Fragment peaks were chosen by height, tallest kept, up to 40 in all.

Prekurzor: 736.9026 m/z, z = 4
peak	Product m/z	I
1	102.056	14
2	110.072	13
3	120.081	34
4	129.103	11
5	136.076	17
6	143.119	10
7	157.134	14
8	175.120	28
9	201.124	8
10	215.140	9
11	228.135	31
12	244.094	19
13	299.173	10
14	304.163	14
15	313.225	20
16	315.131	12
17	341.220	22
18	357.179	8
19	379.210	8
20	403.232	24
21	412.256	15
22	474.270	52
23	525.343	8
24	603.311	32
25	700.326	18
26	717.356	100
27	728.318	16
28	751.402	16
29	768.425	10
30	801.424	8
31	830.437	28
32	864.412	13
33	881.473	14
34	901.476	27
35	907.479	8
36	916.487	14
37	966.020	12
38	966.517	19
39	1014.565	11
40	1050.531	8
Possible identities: {"IGGILANELSVDEAAVHAAVLAINEAVER": "99%"}
Modifications: none | Chemical formula: C128H214N36O43 | Calculated monoisotopic mass: 2943.5665 Da | Mass error: +5.0 ppm | Intensity explained: 81% | Bonds covered: 14 of 28 | Neutral mass: 2943.581 Da | Stretches of unproven order: I1-G3, L5-A6, N7-E8, L9-A19
Assigned peaks: y1 175.120, y2 304.163, y3 403.232, y4 474.270, y5 603.311, y6 717.356, y7 830.437, y8 901.476, y9 1014.565, b3 228.135, b4 341.220, b6 525.343, b8 768.425, b19²⁺ 916.487, b20²⁺ 966.020, y6-NH3 700.326, b8-NH3 751.402, b19-H2O²⁺ 907.479, a2 143.119, a4 313.225, int(LS) 201.124, int(NE) 244.094, int(LAN) 299.173, int(ANE) 315.131, int(NEL) 357.179, int(AAVH) 379.210, int(ILAN) 412.256, Imm-E 102.056, Imm-H 110.072, b20²⁺ iso1 966.517

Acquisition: The biological source of the sample is Homo sapiens. Conditions of this sample: material: cell line; strain: OVCA433. Digestion protease: trypsin. Fragmentation used: HCD.